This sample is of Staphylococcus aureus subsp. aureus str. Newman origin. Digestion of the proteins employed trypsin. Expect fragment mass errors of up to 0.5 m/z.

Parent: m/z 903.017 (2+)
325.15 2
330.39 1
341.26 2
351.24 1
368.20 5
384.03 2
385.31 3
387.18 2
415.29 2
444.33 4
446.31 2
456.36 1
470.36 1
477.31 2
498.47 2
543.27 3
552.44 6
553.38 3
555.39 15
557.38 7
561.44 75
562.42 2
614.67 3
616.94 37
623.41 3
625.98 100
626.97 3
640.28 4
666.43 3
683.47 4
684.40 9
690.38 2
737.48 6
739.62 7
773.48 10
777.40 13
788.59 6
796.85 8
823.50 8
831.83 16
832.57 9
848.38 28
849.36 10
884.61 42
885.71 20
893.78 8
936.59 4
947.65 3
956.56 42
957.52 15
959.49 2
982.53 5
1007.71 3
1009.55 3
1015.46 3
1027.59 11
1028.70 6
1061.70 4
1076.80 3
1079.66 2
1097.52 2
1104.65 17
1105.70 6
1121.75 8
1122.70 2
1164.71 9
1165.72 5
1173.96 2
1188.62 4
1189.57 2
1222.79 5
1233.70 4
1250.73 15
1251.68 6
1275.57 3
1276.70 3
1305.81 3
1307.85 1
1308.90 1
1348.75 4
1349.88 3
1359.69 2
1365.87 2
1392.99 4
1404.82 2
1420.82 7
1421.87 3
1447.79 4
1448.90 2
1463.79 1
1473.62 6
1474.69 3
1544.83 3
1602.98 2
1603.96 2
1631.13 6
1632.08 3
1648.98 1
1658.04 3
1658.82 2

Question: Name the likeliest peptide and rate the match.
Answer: VIQVDEPALREGLPLR
Estimated probability: 0.99

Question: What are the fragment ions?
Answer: y3+ (385.31) | y4+ (498.47) | y8++ (477.31) | y12+ (1365.87) | y12++ (683.47) | b3+ (341.26) | b13+ (1420.82) | y3-NH3+ (368.20) | y7-NH3+ (823.50) | y8-NH3+ (936.59) | y9-NH3+ (1007.71) | y12-NH3+ (1348.75) | y13-NH3+ (1447.79) | b9-H2O+ (947.65) | b5+ or y5+ (555.39) | y10++ or b10++ (561.44) | y11-H2O++ or b11-H2O++ (616.94) | y11++ or b11++ (625.98) | b6+ or y6+ (684.40) | b10-NH3+ or y10-NH3+ (1104.65) | y11+ or b11+ (1250.73) | y12-NH3+ isotope (1349.88) | b13+ isotope (1421.87) | y13-NH3+ isotope (1448.90)

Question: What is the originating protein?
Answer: 5-methyltetrahydropteroyltriglutamate--homocysteine methyltransferase (metE, A6QE38), residues 584 to 599.